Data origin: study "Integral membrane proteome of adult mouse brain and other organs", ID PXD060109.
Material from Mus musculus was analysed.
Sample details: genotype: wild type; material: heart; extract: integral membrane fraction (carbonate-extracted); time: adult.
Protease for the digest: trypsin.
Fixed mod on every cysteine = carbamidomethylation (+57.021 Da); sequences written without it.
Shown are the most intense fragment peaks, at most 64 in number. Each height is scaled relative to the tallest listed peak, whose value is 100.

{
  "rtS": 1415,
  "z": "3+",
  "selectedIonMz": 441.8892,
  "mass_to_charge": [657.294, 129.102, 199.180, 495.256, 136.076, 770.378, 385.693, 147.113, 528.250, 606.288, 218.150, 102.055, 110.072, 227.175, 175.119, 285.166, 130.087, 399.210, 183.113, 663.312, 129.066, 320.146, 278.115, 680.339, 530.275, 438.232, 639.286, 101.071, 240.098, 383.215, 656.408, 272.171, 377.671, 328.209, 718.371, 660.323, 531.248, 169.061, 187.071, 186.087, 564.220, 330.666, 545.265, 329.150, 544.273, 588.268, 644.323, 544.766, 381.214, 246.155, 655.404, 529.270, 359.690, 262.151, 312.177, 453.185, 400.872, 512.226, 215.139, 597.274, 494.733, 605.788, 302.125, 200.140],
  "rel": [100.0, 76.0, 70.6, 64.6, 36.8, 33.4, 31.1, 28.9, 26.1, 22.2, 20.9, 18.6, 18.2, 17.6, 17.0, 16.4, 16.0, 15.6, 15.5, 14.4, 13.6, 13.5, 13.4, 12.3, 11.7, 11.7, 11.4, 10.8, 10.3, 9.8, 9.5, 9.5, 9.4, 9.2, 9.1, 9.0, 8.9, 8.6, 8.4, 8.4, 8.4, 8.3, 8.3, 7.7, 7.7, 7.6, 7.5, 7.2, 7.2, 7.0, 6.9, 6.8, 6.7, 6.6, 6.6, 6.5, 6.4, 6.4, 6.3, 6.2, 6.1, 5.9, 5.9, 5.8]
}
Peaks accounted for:
101.071 immonium Q
102.055 immonium E
129.102 y(1)-H2O
130.087 y(1)-NH3
136.076 immonium Y
147.113 y(1)
200.140 y(2)-H2O
218.150 y(2)
278.115 internal-GGY
381.214 y(3)
438.232 y(4)
495.256 y(5)
597.274 y(12)-NH3^2
605.788 y(12)^2
606.288 y(6)-NH3
644.323 b(6)
663.312 y(7)-NH3
680.339 y(7)
Possible sequences: {"LKESGEGQGGYAK": 0.99}
Modifications: none | Chemical formula: C56H90N16O21 | Mass error: -0.7 ppm | Backbone bonds with an ion: 7 of 12 | From protein: NAD(P) transhydrogenase, mitochondrial (Nnt, Q61941) | Protein positions: 278-290 | Taxon: Mus musculus | Specificity: one end was not made by the enzyme